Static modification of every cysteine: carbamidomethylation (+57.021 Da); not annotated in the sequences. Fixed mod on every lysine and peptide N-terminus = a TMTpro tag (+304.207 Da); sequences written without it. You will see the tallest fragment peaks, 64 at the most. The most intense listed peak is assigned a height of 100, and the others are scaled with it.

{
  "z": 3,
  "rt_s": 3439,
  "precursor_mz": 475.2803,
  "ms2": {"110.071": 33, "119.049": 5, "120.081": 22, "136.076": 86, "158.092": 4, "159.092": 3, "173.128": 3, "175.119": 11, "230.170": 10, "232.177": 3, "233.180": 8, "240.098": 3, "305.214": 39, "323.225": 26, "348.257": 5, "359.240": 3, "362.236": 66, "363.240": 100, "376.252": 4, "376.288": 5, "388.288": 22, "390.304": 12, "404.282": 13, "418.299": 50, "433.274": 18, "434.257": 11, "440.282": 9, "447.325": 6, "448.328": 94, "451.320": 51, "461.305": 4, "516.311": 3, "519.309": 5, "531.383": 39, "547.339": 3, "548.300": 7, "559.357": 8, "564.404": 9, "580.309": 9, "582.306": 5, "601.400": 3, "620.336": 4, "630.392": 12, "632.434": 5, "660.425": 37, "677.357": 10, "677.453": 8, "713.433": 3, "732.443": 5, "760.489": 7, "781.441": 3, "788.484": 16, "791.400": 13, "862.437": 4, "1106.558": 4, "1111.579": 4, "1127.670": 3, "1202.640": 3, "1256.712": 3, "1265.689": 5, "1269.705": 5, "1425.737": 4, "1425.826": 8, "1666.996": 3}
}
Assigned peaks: b1 at 362.24, intact tag at 305.21, b2 at 433.27, y6 at 630.39, y1 at 175.12, b3 at 580.31, y5 at 559.36, y1-NH3 at 158.09, b3-CH4SO at 516.31, y7-H2O at 713.43, y3 at 359.24
Proposed peptide: GAM[Oxidation]LTATVLAR
Certainty: fairly high
Molecular formula: C55[13C]7H111N15[15N]2O18S
Precursor error: +0.1 ppm
Explained intensity: 18%
Cleavages seen: 7 of 10
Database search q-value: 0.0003
Protein match: Intercellular adhesion molecule 5 (Icam5, D4A435)
Protein positions: 178-188
Organism: Rattus norvegicus
Measured neutral mass: 1422.819 Da
Order not shown by the fragments: L4-T5, T7-V8, L9-A10

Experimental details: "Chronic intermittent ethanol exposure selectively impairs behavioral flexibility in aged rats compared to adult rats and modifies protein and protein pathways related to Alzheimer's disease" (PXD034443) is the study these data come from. Biological source: Rattus norvegicus. Sample conditions: material: hippocampus; time: aged (70 weeks old at start); tmt mix: ethanol gavage and water gavage rats; fraction: 8. Proteolytic enzyme: trypsin. Note that the instrument was Q Exactive HF.